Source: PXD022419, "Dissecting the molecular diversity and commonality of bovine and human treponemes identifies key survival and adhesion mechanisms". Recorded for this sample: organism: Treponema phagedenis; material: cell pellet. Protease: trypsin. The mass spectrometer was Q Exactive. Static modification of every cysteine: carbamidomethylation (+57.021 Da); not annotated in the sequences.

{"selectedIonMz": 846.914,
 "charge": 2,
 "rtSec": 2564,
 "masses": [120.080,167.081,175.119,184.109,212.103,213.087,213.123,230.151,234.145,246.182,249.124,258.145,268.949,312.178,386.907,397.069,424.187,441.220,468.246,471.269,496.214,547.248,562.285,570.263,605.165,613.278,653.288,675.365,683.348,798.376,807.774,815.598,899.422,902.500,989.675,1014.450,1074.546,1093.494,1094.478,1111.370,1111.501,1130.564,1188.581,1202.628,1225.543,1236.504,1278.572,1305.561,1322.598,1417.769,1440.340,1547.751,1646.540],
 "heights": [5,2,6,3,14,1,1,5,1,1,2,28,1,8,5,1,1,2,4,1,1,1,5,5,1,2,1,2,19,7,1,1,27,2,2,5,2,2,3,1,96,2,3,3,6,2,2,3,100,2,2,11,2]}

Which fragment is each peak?
175.12: y1
184.11: internal PN-28
212.10: internal PN
213.09: internal PD
230.15: a3
258.15: b3
312.18: y2
441.22: y3
547.25: y9-18(2+)
570.26: y4
613.28: y10(2+)
653.29: y11-17(2+)
683.35: y5
798.38: y6
899.42: y7
1014.45: y8
1093.49: y9-18
1094.48: y9-17
1111.50: y9
1225.54: y10
1305.56: y11-17
1322.60: y11

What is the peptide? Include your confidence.
SGILPNPDTDIEEHR, 99%

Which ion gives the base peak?
What appears at m/z 1322.598 is y11, namely the last 11 residues (PNPDTDIEEHR), charge 1+.

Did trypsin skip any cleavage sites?
No missed cleavages.